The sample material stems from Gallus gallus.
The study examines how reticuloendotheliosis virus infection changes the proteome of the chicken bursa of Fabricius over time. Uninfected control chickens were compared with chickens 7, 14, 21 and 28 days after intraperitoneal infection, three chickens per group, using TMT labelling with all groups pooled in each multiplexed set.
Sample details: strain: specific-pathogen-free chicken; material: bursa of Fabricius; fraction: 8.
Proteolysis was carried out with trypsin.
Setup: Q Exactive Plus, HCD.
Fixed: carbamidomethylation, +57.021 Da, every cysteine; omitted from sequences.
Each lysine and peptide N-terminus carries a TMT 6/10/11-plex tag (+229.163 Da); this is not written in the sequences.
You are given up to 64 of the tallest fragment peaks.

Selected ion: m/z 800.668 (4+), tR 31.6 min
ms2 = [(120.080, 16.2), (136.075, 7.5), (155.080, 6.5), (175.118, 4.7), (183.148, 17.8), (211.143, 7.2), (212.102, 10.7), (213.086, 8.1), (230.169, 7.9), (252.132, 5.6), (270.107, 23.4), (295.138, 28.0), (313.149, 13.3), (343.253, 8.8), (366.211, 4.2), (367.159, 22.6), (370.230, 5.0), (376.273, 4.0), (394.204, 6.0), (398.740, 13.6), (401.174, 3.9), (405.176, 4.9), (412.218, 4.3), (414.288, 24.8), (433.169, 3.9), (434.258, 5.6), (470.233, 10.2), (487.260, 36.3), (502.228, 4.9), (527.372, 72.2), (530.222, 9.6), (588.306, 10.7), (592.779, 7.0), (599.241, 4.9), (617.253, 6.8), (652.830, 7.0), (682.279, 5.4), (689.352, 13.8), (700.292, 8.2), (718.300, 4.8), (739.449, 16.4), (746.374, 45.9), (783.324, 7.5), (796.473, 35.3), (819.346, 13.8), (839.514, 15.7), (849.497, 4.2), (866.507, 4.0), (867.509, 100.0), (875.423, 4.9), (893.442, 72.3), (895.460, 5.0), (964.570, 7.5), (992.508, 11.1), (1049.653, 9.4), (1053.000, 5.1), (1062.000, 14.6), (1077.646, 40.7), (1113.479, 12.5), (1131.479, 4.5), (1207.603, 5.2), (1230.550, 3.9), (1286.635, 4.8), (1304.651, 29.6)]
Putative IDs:
  LALPDGAPLPPGDYSTTPGGTVFGTTPGGTR (confident)
Formula: C140[13C]4H224N35[15N]O46 | Calculated monoisotopic mass: 3198.6400 Da | Share of listed intensity explained: 82% | Bond coverage: 17 of 30 | Source protein: Eukaryotic translation initiation factor 4E binding protein 1 (EIF4EBP1, A0A8V0ZBV4) | Protein's organism: Gallus gallus | Stretches of unproven order: P4-D5, P10-T17, G19-T21, P27-T30
Marked peaks: {"b7": 867.509, "y9": 893.442, "b3": 527.372, "y8": 746.374, "b9": 1077.646, "y5": 487.260, "b6": 796.473, "y14": 1304.651, "b2": 414.288, "int(PDG)": 270.107, "int(PPGD)": 367.159, "int(LP-CO)": 183.148, "b5": 739.449, "Imm-F": 120.080, "a7": 839.514, "y22²⁺": 1062.000, "y7": 689.352, "int(TPGG)": 313.149, "y10": 992.508, "y6": 588.306, "int(PGG)": 212.102, "y5-NH3": 470.233, "int(PPGDY)": 530.222, "a9": 1049.653, "b1": 343.253, "int(PD)": 213.086, "tag ion": 230.169, "b8": 964.570, "Imm-Y": 136.075, "int(LP)": 211.143, "y14²⁺": 652.830, "int(PPGDYS)": 617.253, "int(PG)": 155.080, "int(PPG)": 252.132, "y13": 1207.603, "y22-H2O²⁺": 1053.000, "y14-H2O": 1286.635, "y1": 175.118, "int(PGGTV)": 412.218, "b7-H2O": 849.497, "int(PGDY)": 433.169}